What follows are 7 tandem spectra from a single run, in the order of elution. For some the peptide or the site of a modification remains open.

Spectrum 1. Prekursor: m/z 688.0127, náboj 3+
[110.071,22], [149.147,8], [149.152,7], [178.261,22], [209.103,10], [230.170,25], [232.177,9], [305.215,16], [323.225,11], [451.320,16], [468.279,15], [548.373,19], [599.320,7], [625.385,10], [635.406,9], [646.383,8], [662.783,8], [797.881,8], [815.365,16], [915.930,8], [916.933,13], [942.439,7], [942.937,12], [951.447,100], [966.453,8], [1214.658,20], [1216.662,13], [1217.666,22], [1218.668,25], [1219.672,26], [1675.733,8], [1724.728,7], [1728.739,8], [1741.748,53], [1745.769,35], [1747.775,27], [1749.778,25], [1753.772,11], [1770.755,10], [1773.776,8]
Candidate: [+304.2071]-YMC[+57.0215]ENQATISSK[+304.2071] and a sodium ion in place of a proton (+21.982 Da), position not fixed by the fragments, probability 40%; else other, probability 60%
Labelled peaks: 305.215 [intact tag]; 451.320 [y1+]; 468.279 [b1+]; 599.320 [b2+]; 625.385 [y3+]; 797.881 [y11++]

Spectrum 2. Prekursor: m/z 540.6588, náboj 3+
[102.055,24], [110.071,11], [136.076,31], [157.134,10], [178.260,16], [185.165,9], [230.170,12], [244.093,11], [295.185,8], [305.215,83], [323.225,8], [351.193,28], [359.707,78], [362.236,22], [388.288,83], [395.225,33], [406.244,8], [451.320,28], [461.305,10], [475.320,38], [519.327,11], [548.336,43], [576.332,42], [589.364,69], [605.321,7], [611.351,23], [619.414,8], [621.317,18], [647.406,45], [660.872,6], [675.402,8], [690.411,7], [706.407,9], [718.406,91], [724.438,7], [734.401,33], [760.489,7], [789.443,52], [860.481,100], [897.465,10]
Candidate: [+304.2071]-GLNEAAIVN[-17.0265]K[+304.2071], probability 75%; else other, probability 25%
Labelled peaks: 102.055 [immonium E]; 244.093 [int NE]; 305.215 [intact tag]; 362.236 [b1+]; 451.320 [y1+]; 475.320 [b2+]; 548.336 [y2+]; 589.364 [b3+]; 647.406 [y3+]; 690.411 [a4+]; 718.406 [b4+]; 760.489 [y4+]; 789.443 [b5+]; 860.481 [b6+]

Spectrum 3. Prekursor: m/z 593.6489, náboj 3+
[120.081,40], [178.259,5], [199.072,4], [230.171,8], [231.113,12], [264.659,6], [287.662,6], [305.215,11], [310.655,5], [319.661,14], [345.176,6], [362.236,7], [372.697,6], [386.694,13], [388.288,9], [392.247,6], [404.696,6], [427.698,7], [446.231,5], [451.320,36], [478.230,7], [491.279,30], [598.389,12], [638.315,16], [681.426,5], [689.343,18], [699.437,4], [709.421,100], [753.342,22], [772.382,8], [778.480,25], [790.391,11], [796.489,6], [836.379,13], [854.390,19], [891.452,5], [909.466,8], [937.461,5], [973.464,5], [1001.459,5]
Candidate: [+304.2071]-GEM[+15.9949]DTFPT[-18.0106]FK[+304.2071], probability 80%; else other, probability 20%
Labelled peaks: 120.081 [immonium F]; 231.113 [int T[-18.0106]F]; 305.215 [intact tag]; 362.236 [b1+]; 451.320 [y1+]; 491.279 [b2+]; 598.389 [y2+]; 638.315 [b3+]; 681.426 [y3+]; 689.343 [b4-CH4SO+]; 753.342 [b4+]; 778.480 [y4+]; 790.391 [b5-CH4SO+]; 836.379 [b5-H2O+]; 854.390 [b5+]; 937.461 [b6-CH4SO+]; 973.464 [a6+]; 1001.459 [b6+]

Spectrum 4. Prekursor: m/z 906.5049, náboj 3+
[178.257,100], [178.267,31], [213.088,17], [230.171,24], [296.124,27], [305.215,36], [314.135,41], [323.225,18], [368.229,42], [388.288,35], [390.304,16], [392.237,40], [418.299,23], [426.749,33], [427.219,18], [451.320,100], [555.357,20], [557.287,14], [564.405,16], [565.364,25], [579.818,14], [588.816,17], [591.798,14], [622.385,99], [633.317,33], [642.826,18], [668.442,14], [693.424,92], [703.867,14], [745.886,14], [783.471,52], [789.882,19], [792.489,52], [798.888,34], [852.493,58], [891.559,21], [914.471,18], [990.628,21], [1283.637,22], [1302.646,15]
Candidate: [+304.2071]-IHLDC[+57.0215]P[+15.9949]GSTPDTIVVVAGNK[+304.2071], probability 40%; else other, probability 60%
Labelled peaks: 213.088 [int PD]; 296.124 [int TPD-H2O]; 305.215 [intact tag]; 314.135 [int TPD]; 390.304 [a1+]; 392.237 [b4++]; 418.299 [b1+]; 427.219 [int PDTI]; 451.320 [y1+]; 555.357 [b2+]; 557.287 [b7++]; 565.364 [y2+]; 591.798 [b8-H2O++]; 622.385 [y3+]; 668.442 [b3+]; 693.424 [y4+]; 783.471 [b4+]; 792.489 [y5+]; 798.888 [b12-H2O++]; 891.559 [y6+]; 990.628 [y7+]; 1283.637 [b9-H2O+]

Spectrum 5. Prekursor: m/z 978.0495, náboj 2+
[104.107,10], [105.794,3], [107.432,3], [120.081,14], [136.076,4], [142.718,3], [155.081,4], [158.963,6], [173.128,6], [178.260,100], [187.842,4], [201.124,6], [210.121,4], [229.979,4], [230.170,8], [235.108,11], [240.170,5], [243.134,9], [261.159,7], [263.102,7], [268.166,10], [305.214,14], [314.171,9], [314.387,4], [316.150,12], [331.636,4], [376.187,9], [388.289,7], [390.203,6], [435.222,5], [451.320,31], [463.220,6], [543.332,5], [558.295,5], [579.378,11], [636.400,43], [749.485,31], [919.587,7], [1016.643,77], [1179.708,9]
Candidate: TVDFLEAYPGILGQK[+304.2071], probability 99%
Mods: a TMTpro tag on K15 | Matched intensity: 67% | Taxon: Mus musculus | Stretches of unproven order: T1-V2, L5-A7, G10-I11
Labelled peaks: 120.081 [immonium F]; 136.076 [immonium Y]; 155.081 [int PG]; 173.128 [a2+]; 201.124 [b2+]; 235.108 [int AY]; 243.134 [int LE]; 261.159 [int FL]; 263.102 [int DF]; 268.166 [int PGI]; 305.214 [intact tag]; 314.171 [int LEA]; 316.150 [b3+]; 376.187 [int DFL]; 390.203 [int FLE]; 435.222 [a4+]; 451.320 [y1+]; 463.220 [b4+]; 558.295 [b5-H2O+]; 579.378 [y2+]; 636.400 [y3+]; 749.485 [y4+]; 919.587 [y6+]; 1016.643 [y7+]; 1179.708 [y8+]

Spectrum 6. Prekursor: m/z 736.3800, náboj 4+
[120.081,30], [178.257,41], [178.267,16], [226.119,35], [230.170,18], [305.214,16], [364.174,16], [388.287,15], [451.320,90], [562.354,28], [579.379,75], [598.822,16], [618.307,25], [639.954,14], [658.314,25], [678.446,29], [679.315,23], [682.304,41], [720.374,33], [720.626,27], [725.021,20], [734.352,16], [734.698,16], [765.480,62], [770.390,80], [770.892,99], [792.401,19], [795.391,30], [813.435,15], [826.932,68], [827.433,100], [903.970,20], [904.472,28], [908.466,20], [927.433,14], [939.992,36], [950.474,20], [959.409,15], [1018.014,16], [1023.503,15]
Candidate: [+304.2071]-DM[+15.9949]DLIDVNEAFAPQFLSVQK[+304.2071] + a potassium ion in place of a proton (+37.956 Da) (site open), probability 40%; else other, probability 60%
Labelled peaks: 120.081 [immonium F]; 305.214 [intact tag]; 451.320 [y1+]; 562.354 [y2-NH3+]; 579.379 [y2+]; 618.307 [b3-CH4SO+]; 678.446 [y3+]; 682.304 [b3+]; 720.374 [prec-CH4SO++++]; 720.626 [prec-CH4SO++++ iso1]; 765.480 [y4+]; 795.391 [b4+]; 908.466 [b5+]; 1018.014 [y15++]; 1023.503 [b6+]

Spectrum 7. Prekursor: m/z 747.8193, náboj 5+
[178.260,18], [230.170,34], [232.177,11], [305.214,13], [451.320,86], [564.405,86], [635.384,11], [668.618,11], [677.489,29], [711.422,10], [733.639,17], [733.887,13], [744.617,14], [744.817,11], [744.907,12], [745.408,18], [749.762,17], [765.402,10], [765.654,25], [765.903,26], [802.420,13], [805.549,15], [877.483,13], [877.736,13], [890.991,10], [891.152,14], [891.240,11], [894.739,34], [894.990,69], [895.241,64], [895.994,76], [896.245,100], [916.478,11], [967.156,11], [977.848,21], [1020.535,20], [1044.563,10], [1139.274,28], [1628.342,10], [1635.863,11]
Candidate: [+304.2071]-EK[+304.2071]SEFK[+304.2071]LELDDVTSNMEQIIK[+304.2071] and a sodium ion in place of a proton (+21.982 Da), position not fixed by the fragments, probability 40%; else other, probability 60%
Labelled peaks: 305.214 [intact tag]; 451.320 [y1+]; 564.405 [y2+]; 635.384 [b8+++]; 677.489 [y3+]; 711.422 [b10+++]; 744.907 [y10++]; 745.408 [y10++ iso1]; 749.762 [b11+++]; 802.420 [y11++]; 805.549 [y4+]; 916.478 [y13++]

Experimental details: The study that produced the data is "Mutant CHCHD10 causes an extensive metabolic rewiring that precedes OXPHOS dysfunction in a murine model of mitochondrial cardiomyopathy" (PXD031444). Sample from Mus musculus. Conditions of this sample: material: heart. Proteolytic enzyme: trypsin. Acquisition: HCD on Orbitrap Fusion Lumos.